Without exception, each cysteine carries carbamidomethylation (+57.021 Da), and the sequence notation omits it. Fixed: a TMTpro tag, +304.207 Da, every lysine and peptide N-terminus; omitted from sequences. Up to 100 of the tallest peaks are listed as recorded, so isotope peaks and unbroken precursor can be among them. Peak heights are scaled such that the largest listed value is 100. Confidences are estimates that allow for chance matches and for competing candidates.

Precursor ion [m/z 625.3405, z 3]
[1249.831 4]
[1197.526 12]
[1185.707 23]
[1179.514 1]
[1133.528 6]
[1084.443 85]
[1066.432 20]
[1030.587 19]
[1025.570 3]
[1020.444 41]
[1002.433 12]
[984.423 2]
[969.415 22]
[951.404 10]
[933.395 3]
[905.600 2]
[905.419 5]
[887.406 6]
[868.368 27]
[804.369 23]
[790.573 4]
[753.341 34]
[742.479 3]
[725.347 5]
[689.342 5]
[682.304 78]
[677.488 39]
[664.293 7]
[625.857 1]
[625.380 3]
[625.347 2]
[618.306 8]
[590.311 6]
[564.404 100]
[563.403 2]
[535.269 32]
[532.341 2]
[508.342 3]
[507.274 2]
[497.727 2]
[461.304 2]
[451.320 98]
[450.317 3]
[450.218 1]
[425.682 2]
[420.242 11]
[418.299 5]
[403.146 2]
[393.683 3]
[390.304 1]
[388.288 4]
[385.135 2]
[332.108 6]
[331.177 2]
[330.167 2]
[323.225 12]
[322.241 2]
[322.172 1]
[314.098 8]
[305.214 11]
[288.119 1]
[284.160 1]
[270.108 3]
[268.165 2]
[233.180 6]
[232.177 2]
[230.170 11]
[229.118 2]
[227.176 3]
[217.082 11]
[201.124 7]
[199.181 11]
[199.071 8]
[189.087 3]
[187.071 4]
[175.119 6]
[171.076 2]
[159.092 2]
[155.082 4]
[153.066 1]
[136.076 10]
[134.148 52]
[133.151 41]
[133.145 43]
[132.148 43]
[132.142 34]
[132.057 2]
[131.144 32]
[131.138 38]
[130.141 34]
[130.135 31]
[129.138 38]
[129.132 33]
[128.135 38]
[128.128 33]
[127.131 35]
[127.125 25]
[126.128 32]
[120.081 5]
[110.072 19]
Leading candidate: DDM(+15.99)ADTDIIIK [confident]
Mods: oxidation on M3
Theoretical neutral mass: 1873.0000 Da
Mass error: -0.2 ppm
Intensity explained: 87%
Cleavages seen: 10 of 10
Taxon: Python bivittatus
Neutral mass: 1873.000 Da
Interpreted peaks: 451.320 (y1 +K), 564.404 (y2 +I), 677.488 (y3 +I), 790.573 (y4 +I), 905.600 (y5 +D), 420.242 (b1 +D), 535.269 (b2 +D), 682.304 (b3 +M(+15.99)), 753.341 (b4 +A), 868.368 (b5 +D), 969.415 (b6 +T), 1084.443 (b7 +D), 1197.526 (b8 +I), 618.306 (b3-CH4SO), 664.293 (b3-H2O), 689.342 (b4-CH4SO), 804.369 (b5-CH4SO), 905.419 (b6-CH4SO), 951.404 (b6-H2O), 1020.444 (b7-CH4SO), 1066.432 (b7-H2O), 1133.528 (b8-CH4SO), 1179.514 (b8-H2O), 507.274 (a2), 725.347 (a4), 187.071 (AD internal), 189.087 (DT-CO internal), 199.071 (DT-H2O internal), 199.181 (II-CO internal), 201.124 (DI-CO internal), 217.082 (DT internal), 227.176 (II internal), 229.118 (DI internal), 270.108 (ADT-H2O internal), 288.119 (ADT internal), 314.098 (DTD-H2O internal), 330.167 (TDI internal), 332.108 (DTD internal), 403.146 (ADTD internal), 305.214 (whole tag), 126.128 (reporter), 127.125 (reporter), 127.131 (reporter), 128.128 (reporter), 128.135 (reporter), 129.132 (reporter), 129.138 (reporter), 130.135 (reporter), 130.141 (reporter), 131.138 (reporter), 131.144 (reporter), 132.142 (reporter), 132.148 (reporter), 133.145 (reporter), 133.151 (reporter), 134.148 (reporter)

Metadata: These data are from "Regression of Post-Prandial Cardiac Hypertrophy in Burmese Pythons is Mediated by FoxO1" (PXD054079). Sampled organism(s): Python bivittatus. Experimental condition: material: heart ventricle tissue; mixed: pooled feeding timepoints (TMT multiplex). Digestion protease: trypsin. MS/MS acquired on Q Exactive HF-X. Peaks come from MaxQuant's processed lists, in which most multiply charged fragments are given as 1+.